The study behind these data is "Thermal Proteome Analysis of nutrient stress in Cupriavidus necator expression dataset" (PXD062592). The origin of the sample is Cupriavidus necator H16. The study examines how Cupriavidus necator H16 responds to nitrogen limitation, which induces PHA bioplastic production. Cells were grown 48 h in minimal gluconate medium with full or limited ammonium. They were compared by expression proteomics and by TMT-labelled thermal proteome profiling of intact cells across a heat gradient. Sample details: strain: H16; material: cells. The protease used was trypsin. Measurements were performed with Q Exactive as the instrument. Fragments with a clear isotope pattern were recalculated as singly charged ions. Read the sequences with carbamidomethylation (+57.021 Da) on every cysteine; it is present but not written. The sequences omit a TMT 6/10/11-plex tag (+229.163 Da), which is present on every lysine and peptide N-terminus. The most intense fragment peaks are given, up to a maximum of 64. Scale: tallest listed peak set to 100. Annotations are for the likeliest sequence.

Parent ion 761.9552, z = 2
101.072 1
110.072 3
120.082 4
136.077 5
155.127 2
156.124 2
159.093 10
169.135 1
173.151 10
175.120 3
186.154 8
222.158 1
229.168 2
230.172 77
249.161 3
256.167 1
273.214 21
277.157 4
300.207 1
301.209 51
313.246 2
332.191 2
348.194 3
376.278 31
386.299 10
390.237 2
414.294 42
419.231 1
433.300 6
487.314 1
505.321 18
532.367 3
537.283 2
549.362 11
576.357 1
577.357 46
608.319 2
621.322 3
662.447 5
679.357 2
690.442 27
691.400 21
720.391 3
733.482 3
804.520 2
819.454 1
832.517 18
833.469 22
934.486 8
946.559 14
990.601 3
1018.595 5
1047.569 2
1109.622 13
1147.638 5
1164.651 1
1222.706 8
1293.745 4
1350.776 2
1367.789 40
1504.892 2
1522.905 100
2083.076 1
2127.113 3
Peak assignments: 1522.905 = prec | 230.172 = intact tag | 301.209 = b1 | 577.357 = b3 | 414.294 = b2 | 376.278 = y1 | 690.442 = b4 | 833.469 = y5 | 691.400 = y3 | 273.214 = a1 | 832.517 = b6 | 505.321 = y2 | 946.559 = y6 | 1109.622 = y7 | 549.362 = a3 | 159.093 = W immonium | 386.299 = a2 | 1222.706 = y8 | 1018.595 = b7 | 662.447 = a4 | 1147.638 = b8 | 136.077 = Y immonium | 277.157 = LY internal | 990.601 = a7 | 348.194 = YLA internal | 249.161 = LY-CO internal | 390.237 = LYL internal | 804.520 = a6 | 419.231 = YLAA internal | 256.167 = LAA internal | 487.314 = y2-H2O
Putative IDs:
1) ALYLAAWEK (secure)
Modified residues: only the fixed ones
Elemental formula: C68[13C]8H117N13[15N]2O17
Theoretical neutral mass: 1521.8961 Da
Error: -0.2 ppm
Bonds covered: 7 of 8
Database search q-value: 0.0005
From protein: ABC-type transporter, periplasmic component (H16_A2383, Q0K943)
Species: Cupriavidus necator
Observed mass: 1521.896 Da